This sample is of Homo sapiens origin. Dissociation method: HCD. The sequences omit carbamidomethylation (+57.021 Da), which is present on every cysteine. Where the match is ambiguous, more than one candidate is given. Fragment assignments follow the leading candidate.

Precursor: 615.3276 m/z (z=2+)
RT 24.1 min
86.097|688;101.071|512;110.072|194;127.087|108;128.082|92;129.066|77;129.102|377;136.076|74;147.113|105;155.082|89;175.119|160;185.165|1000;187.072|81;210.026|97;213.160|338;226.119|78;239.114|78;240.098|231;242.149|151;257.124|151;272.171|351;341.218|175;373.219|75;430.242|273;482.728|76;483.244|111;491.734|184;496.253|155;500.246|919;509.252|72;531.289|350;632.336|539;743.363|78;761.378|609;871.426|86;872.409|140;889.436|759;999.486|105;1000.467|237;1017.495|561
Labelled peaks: 175.119 -> y1 | 272.171 -> y2 | 373.219 -> y3 | 430.242 -> y4 | 531.289 -> y5 | 632.336 -> y6 | 761.378 -> y7 | 889.436 -> y8 | 1017.495 -> y9 | 509.252 -> y9++ | 213.160 -> b2 | 341.218 -> b3 | 743.363 -> y7-H2O | 871.426 -> y8-H2O | 872.409 -> y8-NH3 | 999.486 -> y9-H2O | 1000.467 -> y9-NH3 | 500.246 -> y9-H2O++ | 185.165 -> a2 | 242.149 -> IQ internal | 257.124 -> QQ internal | 86.097 -> imm(L/I) | 101.071 -> imm(Q)
Sequence: VIQQETTGTPR
Conf.: confident
Modified residues: none
Organism: Homo sapiens
Precursor neutral mass: 1228.641 Da